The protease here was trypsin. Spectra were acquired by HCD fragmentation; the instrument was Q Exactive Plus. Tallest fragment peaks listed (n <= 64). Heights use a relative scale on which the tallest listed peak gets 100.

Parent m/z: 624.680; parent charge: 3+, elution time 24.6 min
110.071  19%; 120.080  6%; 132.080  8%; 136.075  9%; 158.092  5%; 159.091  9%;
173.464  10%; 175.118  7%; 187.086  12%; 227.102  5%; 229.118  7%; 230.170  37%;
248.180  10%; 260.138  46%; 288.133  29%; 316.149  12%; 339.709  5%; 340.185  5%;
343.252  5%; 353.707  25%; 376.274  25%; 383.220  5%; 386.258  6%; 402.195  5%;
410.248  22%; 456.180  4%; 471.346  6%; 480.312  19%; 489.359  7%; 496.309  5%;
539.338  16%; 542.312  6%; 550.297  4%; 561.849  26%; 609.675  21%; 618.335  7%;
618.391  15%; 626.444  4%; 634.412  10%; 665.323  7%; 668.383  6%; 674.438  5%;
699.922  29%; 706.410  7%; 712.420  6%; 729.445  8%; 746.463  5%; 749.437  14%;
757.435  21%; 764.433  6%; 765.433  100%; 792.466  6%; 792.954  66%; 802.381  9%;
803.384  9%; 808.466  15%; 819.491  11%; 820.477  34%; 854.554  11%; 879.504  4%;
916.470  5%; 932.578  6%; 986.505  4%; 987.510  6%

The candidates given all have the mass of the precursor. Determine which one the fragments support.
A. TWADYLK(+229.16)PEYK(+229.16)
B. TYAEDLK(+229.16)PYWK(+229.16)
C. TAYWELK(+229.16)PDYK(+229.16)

Chosen: A (TWADYLK(+229.16)PEYK(+229.16)).

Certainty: 0.99
Ions assigned: 136.075 [imm(Y)], 159.091 [imm(W)], 227.102 [int. PE], 230.170 [cleaved tag], 260.138 [a2], 288.133 [b2], 376.274 [y1], 383.220 [y4²⁺], 471.346 [int. LK(+229.16)], 539.338 [y2], 561.849 [y5²⁺], 618.391 [y6²⁺], 634.412 [int. YLK(+229.16)], 668.383 [y3], 699.922 [y7²⁺], 749.437 [int. DYLK(+229.16)], 757.435 [y8²⁺], 765.433 [y4], 792.954 [y9²⁺]